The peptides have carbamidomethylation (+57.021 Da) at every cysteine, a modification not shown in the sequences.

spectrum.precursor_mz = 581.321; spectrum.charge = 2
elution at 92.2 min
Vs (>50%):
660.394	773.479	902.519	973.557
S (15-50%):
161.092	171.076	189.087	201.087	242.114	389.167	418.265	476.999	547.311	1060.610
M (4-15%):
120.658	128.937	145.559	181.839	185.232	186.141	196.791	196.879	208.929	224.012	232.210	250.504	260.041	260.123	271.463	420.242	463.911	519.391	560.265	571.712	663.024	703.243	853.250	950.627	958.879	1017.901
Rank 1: TSAEILETGIK
Assignment confidence: 0.99
Other contenders: n/a
PTMs: none; Calculated monoisotopic mass: 1160.6289 Da; Matched intensity: 64%; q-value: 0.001; Source protein: ATP synthase subunit beta, mitochondrial (ATP2, P00830); Position in protein: 162-172; Organism: Saccharomyces cerevisiae
Peak identities: 418.265 = y4; 547.311 = y5; 660.394 = y6; 773.479 = y7; 902.519 = y8; 973.557 = y9; 189.087 = b2; 260.123 = b3; 389.167 = b4; 171.076 = b2-H2O; 242.114 = b3-H2O; 161.092 = a2; 201.087 = int(AE)

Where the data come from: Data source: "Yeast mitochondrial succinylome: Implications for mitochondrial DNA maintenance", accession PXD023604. Species: Saccharomyces cerevisiae. Proteins were cut into peptides with trypsin. Fragment spectra were generated by HCD and measured on LTQ Orbitrap Elite.